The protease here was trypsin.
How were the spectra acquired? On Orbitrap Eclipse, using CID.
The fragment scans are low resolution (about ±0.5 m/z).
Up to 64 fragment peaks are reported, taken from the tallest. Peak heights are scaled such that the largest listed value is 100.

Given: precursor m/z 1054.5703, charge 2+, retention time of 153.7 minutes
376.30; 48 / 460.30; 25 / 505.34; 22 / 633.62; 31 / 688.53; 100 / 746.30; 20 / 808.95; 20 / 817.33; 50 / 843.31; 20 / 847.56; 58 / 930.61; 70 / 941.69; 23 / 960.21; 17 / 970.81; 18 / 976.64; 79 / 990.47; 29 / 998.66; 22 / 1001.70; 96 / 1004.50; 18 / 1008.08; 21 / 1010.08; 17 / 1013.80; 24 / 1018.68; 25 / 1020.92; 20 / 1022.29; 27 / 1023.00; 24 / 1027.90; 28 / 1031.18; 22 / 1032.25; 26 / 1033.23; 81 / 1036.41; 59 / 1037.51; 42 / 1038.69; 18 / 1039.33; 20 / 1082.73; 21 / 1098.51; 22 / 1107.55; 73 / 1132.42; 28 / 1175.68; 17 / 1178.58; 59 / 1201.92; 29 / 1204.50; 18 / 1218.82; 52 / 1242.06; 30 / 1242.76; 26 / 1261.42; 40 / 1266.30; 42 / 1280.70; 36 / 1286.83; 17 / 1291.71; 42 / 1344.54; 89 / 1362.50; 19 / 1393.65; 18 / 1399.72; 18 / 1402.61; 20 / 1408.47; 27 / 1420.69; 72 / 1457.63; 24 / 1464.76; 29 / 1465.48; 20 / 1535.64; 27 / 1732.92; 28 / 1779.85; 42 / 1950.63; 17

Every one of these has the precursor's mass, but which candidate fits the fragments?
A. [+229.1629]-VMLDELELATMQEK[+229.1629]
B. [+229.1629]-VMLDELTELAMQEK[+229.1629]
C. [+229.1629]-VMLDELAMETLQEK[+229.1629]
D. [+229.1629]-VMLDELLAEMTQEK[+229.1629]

Answer: C

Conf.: 0.99
Labelled peaks:
mz,ion
688.53,b4
1001.70,b7
976.64,y6
1107.55,y7
1420.69,y10
930.61,b6
1178.58,y8
847.56,y5
817.33,b5
376.30,y1
1291.71,y9
1779.85,y13
1261.42,b9
633.62,y3
1132.42,b8
1732.92,b13
1535.64,y11
460.30,b2
1457.63,b11-H2O
505.34,y2
746.30,y4
1362.50,b10